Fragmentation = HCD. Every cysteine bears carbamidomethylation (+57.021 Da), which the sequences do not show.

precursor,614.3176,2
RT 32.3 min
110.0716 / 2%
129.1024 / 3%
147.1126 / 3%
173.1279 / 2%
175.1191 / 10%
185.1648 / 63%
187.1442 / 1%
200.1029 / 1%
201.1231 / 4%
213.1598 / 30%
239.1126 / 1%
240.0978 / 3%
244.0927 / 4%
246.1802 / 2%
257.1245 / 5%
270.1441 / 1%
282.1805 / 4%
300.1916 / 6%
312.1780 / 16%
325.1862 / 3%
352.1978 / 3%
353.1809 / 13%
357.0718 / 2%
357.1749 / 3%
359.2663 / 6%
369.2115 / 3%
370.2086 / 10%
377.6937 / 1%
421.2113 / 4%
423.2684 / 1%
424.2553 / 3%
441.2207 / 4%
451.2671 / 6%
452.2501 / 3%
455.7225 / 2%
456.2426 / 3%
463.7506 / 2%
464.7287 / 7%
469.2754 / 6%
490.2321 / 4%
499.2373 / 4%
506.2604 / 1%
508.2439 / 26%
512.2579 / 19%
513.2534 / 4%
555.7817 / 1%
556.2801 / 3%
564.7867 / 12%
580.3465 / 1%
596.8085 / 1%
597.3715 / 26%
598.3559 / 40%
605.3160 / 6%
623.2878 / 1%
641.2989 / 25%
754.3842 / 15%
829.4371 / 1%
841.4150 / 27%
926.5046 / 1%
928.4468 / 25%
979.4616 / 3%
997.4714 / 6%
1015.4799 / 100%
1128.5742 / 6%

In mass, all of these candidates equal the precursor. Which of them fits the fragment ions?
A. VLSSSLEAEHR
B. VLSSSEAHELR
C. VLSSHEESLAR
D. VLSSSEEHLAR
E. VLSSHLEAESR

A; VLSSSLEAEHR. Number of matched b and y ions: 17 for A, 13 for B, 11 for C, 13 for D and 11 for E.

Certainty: very high
Annotated peaks: immonium H (110.0716) | int LS-28 (173.1279) | y1 (175.1191) | a2 (185.1648) | int LS (201.1231) | b2 (213.1598) | b3-18 (282.1805) | b3 (300.1916) | y2 (312.1780) | b4-18 (369.2115) | y6^2 (377.6937) | y7^2 (421.2113) | y3 (441.2207) | y8-18^2 (455.7225) | b5-18 (456.2426) | y8^2 (464.7287) | y9-18^2 (499.2373) | y9^2 (508.2439) | y4 (512.2579) | y10-18^2 (555.7817) | y10^2 (564.7867) | p-18^2 (605.3160) | y5-18 (623.2878) | y5 (641.2989) | y6 (754.3842) | y7 (841.4150) | y8 (928.4468) | y9-18 (997.4714) | y9 (1015.4799) | y10 (1128.5742)